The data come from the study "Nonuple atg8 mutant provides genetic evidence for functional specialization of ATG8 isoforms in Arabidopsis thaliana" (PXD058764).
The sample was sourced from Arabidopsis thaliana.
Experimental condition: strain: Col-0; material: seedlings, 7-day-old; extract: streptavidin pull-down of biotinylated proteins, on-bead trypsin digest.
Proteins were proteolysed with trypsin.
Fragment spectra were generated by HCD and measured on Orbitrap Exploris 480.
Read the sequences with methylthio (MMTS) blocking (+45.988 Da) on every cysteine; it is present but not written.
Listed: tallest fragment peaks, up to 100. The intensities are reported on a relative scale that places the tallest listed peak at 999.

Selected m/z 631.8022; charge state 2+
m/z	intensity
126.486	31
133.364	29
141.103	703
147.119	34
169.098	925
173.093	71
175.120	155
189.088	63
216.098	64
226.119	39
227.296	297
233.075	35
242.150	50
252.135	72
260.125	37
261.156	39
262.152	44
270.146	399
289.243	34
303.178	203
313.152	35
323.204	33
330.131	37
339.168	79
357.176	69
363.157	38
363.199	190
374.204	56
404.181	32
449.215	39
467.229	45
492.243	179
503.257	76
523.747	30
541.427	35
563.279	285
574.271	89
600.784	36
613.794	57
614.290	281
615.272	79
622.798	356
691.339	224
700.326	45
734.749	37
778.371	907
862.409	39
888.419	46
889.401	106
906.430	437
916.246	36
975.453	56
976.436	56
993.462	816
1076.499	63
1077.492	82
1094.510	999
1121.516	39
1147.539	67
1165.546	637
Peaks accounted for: 175.12 y1 +R, 262.15 y2 +S, 363.20 y3 +T, 492.24 y4 +E, 563.28 y5 +A, 691.34 y6 +Q, 778.37 y7 +S, 906.43 y8 +Q, 993.46 y9 +S, 1094.51 y10 +T, 1165.55 y11 +A, 169.10 b2 +PA, 270.15 b3 +T, 357.18 b4 +S, 700.33 b7 +QSQ, 888.42 y8-H2O, 889.40 y8-NH3, 975.45 y9-H2O, 976.44 y9-NH3, 1076.50 y10-H2O, 1077.49 y10-NH3, 1147.54 y11-H2O, 574.27 y11-H2O 2+, 252.14 b3-H2O, 339.17 b4-H2O, 467.23 b5-H2O, 141.10 a2, 242.15 a3, 622.80 prec-H2O 2+, 173.09 internal AT, 189.09 internal TS, 216.10 internal SQ, 260.13 internal ATS, 404.18 internal TSQS
Top candidate: PATSQSQAETSR (prob. 0.99)
Error: -0.0 ppm
Cleavages seen: 11 of 11
Neutral mass: 1261.590 Da
Stretches of unproven order: none